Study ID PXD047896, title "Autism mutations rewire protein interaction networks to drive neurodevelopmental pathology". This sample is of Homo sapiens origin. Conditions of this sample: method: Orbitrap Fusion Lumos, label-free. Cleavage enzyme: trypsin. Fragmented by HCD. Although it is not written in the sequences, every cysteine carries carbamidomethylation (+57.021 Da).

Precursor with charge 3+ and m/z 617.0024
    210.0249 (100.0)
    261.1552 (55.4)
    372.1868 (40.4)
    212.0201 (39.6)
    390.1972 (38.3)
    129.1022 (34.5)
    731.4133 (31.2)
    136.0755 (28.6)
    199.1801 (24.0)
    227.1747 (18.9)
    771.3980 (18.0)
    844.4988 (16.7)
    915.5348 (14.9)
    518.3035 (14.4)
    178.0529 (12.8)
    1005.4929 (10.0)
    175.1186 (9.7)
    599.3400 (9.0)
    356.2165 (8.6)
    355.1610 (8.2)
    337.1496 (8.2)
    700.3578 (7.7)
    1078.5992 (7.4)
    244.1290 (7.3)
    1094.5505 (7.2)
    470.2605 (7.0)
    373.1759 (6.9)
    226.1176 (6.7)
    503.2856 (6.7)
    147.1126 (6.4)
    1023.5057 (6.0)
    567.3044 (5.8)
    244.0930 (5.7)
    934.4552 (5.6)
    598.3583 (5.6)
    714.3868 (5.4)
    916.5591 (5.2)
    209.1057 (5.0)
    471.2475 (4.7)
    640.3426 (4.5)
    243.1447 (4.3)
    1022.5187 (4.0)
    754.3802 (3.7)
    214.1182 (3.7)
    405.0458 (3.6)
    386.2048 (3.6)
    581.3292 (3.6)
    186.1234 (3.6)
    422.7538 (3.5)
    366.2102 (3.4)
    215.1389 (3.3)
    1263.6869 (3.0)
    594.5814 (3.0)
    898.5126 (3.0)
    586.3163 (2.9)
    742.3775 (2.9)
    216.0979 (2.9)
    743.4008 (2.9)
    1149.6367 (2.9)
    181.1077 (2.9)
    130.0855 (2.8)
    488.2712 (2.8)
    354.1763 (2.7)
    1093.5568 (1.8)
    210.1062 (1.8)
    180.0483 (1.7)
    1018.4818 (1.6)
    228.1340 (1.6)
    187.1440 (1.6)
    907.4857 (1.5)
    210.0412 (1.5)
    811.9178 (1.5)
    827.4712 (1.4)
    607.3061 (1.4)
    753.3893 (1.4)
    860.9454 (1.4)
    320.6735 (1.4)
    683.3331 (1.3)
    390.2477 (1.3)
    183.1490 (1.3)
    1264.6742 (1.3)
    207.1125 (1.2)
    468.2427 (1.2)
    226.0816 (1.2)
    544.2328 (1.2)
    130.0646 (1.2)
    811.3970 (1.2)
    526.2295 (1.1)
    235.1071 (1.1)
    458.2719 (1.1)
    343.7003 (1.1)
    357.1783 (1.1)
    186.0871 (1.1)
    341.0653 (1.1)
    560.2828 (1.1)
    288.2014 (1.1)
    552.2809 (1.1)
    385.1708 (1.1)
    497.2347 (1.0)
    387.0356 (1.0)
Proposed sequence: KVDGSVNAYAINVSQKR [98%]
PTMs: none; Chemical formula: C79H133N25O26; Explained intensity: 32%; Residues the ladder does not order: V2-S5, N12-V13, S14-K16
Marked peaks:
372.1868	int. SVNA
731.4133	y6
136.0755	imm. Y
771.3980	b8
844.4988	y7
915.5348	y8
518.3035	y4
1005.4929	b10
175.1186	y1
700.3578	b7
1078.5992	y9
244.1290	b5^2
934.4552	b9
714.3868	y6-17
386.2048	b8^2
422.7538	y7^2
366.2102	y6^2
1263.6869	y11
898.5126	y8-17
586.3163	b6
743.4008	a8
1149.6367	y10
827.4712	y7-17
753.3893	b8-18
860.9454	y16^2
683.3331	b7-17
458.2719	y8^2